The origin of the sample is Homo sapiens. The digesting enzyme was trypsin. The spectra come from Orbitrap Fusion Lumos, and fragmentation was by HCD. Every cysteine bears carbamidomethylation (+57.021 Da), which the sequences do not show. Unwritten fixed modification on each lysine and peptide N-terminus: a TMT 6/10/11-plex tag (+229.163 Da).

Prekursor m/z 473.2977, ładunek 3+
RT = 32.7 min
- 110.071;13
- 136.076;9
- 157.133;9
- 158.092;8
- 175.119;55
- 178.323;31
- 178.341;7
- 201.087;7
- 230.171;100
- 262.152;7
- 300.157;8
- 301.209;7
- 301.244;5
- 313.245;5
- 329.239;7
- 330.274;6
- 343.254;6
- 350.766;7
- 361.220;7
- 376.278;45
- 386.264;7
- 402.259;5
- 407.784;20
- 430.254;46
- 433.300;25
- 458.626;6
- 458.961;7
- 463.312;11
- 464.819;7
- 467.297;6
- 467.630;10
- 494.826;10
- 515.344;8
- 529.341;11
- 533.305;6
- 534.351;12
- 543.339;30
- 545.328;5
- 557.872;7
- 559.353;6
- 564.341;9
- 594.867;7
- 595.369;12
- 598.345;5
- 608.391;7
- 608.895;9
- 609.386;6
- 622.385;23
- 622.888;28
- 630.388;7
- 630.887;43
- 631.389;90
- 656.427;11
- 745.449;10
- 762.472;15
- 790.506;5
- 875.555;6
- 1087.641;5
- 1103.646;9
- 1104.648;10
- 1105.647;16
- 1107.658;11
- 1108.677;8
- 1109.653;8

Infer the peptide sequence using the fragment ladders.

A neutral mass of 1416.871 Da follows from the precursor at m/z 473.2977 with charge 3+.

y-ion series, C-terminus onward, starting at 19.018 (water plus a proton):
y1 175.119: +156.101 = R
y? 762.472: +587.353 = a gap, left open
y? 875.555: +113.083 = L/I
Gap between the last y ion and the whole peptide (MH+): 542.32 = a gap, left open

From a start of one proton (1.007), the b ions read from the N-terminal end:
b1 301.209: +300.202 = A with the terminal +229.16
b2 430.254: +129.045 = E
b3 543.339: +113.085 = L/I
b4 656.427: +113.088 = L/I

Reading, N- to C-terminus: AELL(587.353 Da)R (unresolved stretches are given as masses). Any L could be I.

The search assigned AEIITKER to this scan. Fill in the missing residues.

587.353 = TK(+229.16)E (calculated 587.348)
Whole peptide: calculated 1416.871 Da, measured 1416.871.

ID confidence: 0.99
Marked peaks:
y1-NH3+: 158.09
y1+: 175.12
intact tag: 230.17
b1+: 301.21
a2+: 402.26
b2+: 430.25
precursor-H2O+++: 467.30
precursor-NH3+++: 467.63
y6++: 494.83
a3+: 515.34
b3+: 543.34
b6++: 557.87
y7++: 559.35
b7++: 622.39
b7++ isotope: 622.89
b4+: 656.43
y4-NH3+: 745.45
y4+: 762.47
y5+: 875.56